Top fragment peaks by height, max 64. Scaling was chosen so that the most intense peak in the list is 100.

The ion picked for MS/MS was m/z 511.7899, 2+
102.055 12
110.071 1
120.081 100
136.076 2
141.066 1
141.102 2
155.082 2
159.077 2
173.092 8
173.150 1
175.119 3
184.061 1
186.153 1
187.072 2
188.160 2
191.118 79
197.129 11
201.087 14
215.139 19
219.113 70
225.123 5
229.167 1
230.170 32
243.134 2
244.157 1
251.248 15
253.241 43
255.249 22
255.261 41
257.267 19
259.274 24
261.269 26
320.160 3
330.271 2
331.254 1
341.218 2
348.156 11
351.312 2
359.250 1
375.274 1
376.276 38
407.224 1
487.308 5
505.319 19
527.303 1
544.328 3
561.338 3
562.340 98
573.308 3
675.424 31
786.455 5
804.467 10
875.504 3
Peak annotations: 376.276 [y1 +K[+229.1629]], 505.319 [y2 +E], 562.340 [y3 +G], 675.424 [y4 +L], 804.467 [y5 +E], 875.504 [y6 +A], 219.113 [b2 +FA], 348.156 [b3 +E], 359.250 [y1-NH3], 487.308 [y2-H2O], 544.328 [y3-H2O], 786.455 [y5-H2O], 191.118 [a2], 320.160 [a3], 159.077 [internal-GE-CO], 173.092 [internal-AE-CO], 187.072 [internal-GE], 201.087 [internal-AE], 215.139 [internal-EL-CO], 225.123 [internal-EL-H2O], 243.134 [internal-EL], 102.055 [E immonium], 120.081 [F immonium], 230.170 [intact tag]
Assignment: FAELGEK[+229.1629]
Estimated confidence: firm
Cleavages seen: 6 of 6
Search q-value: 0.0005
Protein match: Protein disulfide-isomerase (MGAL_10B041861, A0A8B6G1S8)
Organism: Mytilus galloprovincialis
Precursor neutral mass: 1021.565 Da
Stretches of unproven order: none

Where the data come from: Derived from Mytilus galloprovincialis. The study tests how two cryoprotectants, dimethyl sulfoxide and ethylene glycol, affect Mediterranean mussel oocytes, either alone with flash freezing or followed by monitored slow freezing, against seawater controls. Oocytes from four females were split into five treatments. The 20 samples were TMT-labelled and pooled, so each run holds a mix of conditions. Sample conditions: material: oocytes; multiplexed conditions: seawater control, DMSO 1.5 M, ethylene glycol 1.5 M, each cryoprotectant with flash freezing or monitored slow freezing; fraction: 2. Protease for the digest: trypsin. The data come from LTQ Orbitrap Elite.